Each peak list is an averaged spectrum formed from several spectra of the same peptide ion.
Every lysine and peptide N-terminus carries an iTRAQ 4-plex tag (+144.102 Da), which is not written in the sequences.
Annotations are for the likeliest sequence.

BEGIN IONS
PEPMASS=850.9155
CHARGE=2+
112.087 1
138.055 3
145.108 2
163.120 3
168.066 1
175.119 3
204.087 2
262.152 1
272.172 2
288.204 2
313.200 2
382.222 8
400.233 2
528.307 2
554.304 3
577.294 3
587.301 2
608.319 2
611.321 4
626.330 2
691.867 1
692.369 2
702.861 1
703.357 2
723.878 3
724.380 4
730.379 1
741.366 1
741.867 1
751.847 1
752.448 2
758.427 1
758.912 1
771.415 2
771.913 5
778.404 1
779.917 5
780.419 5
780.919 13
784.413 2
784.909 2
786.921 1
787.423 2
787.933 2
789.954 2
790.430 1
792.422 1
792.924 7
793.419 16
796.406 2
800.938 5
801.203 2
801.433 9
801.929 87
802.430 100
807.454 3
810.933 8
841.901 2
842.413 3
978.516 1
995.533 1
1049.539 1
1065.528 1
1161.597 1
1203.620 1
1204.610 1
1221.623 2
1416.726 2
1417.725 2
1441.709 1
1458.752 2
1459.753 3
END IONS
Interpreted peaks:
175.119: y1
272.172: y2
400.233: y3
554.304: y5
807.454: y7
995.533: y9
1221.623: y11
611.321: y11²⁺
313.200: b2
790.430: y7-NH3
978.516: y9-NH3
1204.610: y11-NH3
382.222: b3-H3PO4
608.319: b5-H3PO4
796.406: b7-H3PO4
1049.539: b9-H3PO4
1203.620: b11-H3PO4
801.929: precursor-H3PO4²⁺
841.901: precursor-H2O²⁺
842.413: precursor-NH3²⁺
112.087: immonium R-NH3
145.108: intact tag
802.430: precursor-H3PO4²⁺ iso1
Best match: PAS(ph)PESTPRPGQPR
P(correct): 0.99
Chemical formula: C66[13C]3H114N22[15N]O25P; Calculated mass: 1699.8165 Da; Explained intensity: 62%; Cleavages seen: 8 of 13; Protein: Perilipin-1 (Plin1, Q8CGN5); Stretches of unproven order: P1-A2, P4-E5, S6-T7, P8-R9, P10-G11

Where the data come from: Sample from Mus musculus. Fragmentation was done with HCD.